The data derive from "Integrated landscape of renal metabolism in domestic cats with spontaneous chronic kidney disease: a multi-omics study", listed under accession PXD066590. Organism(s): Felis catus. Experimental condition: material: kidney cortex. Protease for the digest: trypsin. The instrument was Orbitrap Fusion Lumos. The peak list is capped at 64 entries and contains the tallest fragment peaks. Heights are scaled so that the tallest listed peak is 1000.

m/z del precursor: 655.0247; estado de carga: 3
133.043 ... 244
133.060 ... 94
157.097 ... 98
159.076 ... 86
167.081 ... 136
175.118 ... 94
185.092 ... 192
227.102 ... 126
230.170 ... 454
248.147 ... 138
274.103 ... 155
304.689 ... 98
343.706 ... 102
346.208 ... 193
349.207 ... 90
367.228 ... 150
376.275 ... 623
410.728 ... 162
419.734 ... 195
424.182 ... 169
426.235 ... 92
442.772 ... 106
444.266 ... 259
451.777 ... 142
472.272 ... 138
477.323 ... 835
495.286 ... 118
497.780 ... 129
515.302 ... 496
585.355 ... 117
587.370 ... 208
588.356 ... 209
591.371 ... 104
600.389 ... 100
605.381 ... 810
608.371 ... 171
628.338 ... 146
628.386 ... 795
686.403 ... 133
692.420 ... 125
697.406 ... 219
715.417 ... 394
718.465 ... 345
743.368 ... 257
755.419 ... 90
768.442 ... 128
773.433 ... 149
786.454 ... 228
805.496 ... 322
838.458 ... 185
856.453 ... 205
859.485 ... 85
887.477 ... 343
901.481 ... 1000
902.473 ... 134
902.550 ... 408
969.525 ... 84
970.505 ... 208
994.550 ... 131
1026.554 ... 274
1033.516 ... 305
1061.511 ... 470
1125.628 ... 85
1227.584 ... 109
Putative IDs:
  (+229.16)-VDAISADC(+57.02)PSLQTK(+229.16) [almost certain]
Protein: medium-chain acyl-CoA ligase (ACSM3, A0ABI7Z5K8); Residues: 187-200; Precursor neutral mass: 1962.052 Da; Residues the ladder does not order: V1-D2
Peaks accounted for: b7 at 901.481 | y2 at 477.323 | y3 at 605.381 | b4 at 628.386 | y1 at 376.275 | b3 at 515.302 | b8 at 1061.511 | intact tag at 230.170 | y6 at 902.550 | b5 at 715.417 | y4 at 718.465 | y5 at 805.496 | a8 at 1033.516 | b2 at 444.266 | imm. C(cam) at 133.043 | b6 at 786.454 | b5-H2O at 697.406 | y3-NH3 at 588.356 | y3-H2O at 587.370 | internal PS at 185.092 | internal SAD at 274.103 | y6^2 at 451.777 | internal PS-H2O at 167.081 | b6-H2O at 768.442 | b10-H2O at 1227.584 | y6-H2O^2 at 442.772 | a4 at 600.389 | internal PS-CO at 157.097 | internal PSLQ at 426.235 | internal SA at 159.076